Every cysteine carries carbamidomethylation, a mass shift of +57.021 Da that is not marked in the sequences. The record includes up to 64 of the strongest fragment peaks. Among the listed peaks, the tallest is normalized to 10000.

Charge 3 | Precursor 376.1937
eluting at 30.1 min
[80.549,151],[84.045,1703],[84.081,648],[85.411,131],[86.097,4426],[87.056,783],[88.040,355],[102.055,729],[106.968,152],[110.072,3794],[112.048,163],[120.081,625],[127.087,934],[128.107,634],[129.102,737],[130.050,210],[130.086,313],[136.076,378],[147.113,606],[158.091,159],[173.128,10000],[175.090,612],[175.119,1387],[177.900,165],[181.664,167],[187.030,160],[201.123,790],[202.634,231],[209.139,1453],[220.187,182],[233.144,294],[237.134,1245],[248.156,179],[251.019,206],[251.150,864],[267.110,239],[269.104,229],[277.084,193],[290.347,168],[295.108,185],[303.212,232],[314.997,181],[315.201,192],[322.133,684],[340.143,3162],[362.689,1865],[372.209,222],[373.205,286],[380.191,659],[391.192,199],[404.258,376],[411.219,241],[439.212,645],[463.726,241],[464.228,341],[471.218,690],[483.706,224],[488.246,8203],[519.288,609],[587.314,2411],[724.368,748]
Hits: {"SIAMHVPSER": "99%"}
Modified residues: none
Chemical formula: C47H79N15O15S
Theoretical neutral mass: 1125.5601 Da
Explained intensity: 75%
Bonds covered: 6 of 9
Organism: Helicobacter pylori
Neutral mass: 1125.559 Da
Ions assigned: a2 = 173.13; y4 = 488.25; imm(L/I) = 86.10; imm(H) = 110.07; AMH internal = 340.14; y5 = 587.31; y6^2 = 362.69; imm(E-18) = 84.05; HV-28 internal = 209.14; y1 = 175.12; HV internal = 237.13; b2 = 201.12; y6 = 724.37; imm(E) = 102.06; y4-17 = 471.22; AMHV internal = 439.21; y8^2 = 463.73; MH internal = 269.10; y3 = 391.19; y1-17 = 158.09

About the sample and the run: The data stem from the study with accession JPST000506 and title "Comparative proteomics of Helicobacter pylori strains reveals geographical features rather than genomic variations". Sample conditions: organism: Helicobacter pylori. Proteins were proteolysed with trypsin.